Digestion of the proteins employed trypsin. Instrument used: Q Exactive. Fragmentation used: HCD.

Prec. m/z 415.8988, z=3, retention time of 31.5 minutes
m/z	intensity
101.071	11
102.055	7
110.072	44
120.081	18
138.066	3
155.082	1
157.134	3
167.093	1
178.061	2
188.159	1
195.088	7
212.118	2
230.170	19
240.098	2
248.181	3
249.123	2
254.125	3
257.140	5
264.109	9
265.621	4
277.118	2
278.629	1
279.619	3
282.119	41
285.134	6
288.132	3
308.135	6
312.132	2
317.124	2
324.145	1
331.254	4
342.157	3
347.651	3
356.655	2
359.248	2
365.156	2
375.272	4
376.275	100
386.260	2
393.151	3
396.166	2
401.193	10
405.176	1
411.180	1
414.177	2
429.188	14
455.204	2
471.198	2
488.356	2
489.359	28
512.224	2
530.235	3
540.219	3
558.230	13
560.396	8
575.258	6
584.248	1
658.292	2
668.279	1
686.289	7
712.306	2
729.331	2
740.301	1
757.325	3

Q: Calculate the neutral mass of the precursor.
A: The value is 1244.675 Da, the product of (m/z − 1.00728) and 3.

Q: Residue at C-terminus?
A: The residue is lysine (K).

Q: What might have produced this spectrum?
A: SGHFEQAIK[+229.1629]
Posterior probability: 99%

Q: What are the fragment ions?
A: 376.28 y(1), 110.07 H immonium, 282.12 b(3), 489.36 y(2), 230.17 cleaved tag, 120.08 F immonium, 429.19 b(4), 558.23 b(5), 101.07 Q immonium, 401.19 a(4), 264.11 b(3)-H2O, 560.40 y(3), 102.06 E immonium, 195.09 internal-GH, 686.29 b(6), 285.13 internal-HF, 257.14 internal-HF-CO, 342.16 internal-GHF, 540.22 b(5)-H2O, 254.13 a(3), 757.33 b(7), 530.24 a(5), 279.62 b(5)^2, 414.18 internal-HFE, 277.12 internal-FE, 396.17 internal-HFE-H2O, 359.25 y(1)-NH3, 471.20 internal-GHFE, 249.12 internal-FE-CO, 658.29 a(6), 729.33 a(7), 405.18 internal-FEQ, 668.28 b(6)-H2O, 411.18 b(4)-H2O, 740.30 b(7)-NH3, 167.09 internal-GH-CO